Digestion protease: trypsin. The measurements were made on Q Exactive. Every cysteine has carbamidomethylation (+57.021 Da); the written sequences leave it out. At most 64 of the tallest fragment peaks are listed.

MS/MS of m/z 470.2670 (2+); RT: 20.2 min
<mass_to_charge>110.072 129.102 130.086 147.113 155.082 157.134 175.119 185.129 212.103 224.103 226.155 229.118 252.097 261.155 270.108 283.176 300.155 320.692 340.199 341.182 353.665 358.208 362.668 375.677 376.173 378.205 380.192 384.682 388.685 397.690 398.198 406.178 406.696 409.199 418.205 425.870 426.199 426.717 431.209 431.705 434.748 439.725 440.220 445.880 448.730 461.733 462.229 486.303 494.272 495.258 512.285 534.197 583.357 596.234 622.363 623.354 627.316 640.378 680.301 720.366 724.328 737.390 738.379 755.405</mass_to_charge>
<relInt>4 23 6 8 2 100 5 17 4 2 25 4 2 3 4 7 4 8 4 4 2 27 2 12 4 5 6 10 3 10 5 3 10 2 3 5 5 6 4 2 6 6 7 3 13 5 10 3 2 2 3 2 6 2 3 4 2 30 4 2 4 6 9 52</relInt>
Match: AIDGPKPNK
Probability correct: 0.99
Formula: C41H70N12O13 | Calculated monoisotopic mass: 938.5185 Da | Backbone bonds with an ion: 8 of 8 | Neutral mass: 938.519 Da | Residues the ladder does not order: none
Assignments: y1-H2O at 129.102, y1-NH3 at 130.086, y1 at 147.113, int GP at 155.082, a2 at 157.134, b2 at 185.129, int PN at 212.103, int PK at 226.155, int ID at 229.118, y2 at 261.155, int DGP at 270.108, int GPK at 283.176, b3 at 300.155, y6 2+ at 320.692, y3-H2O at 340.199, y3-NH3 at 341.182, y3 at 358.208, y7 2+ at 378.205, y8 2+ at 434.748, y4 at 486.303, y5 at 583.357, y6-NH3 at 623.354, y6 at 640.378, y7-H2O at 737.390, y7-NH3 at 738.379, y7 at 755.405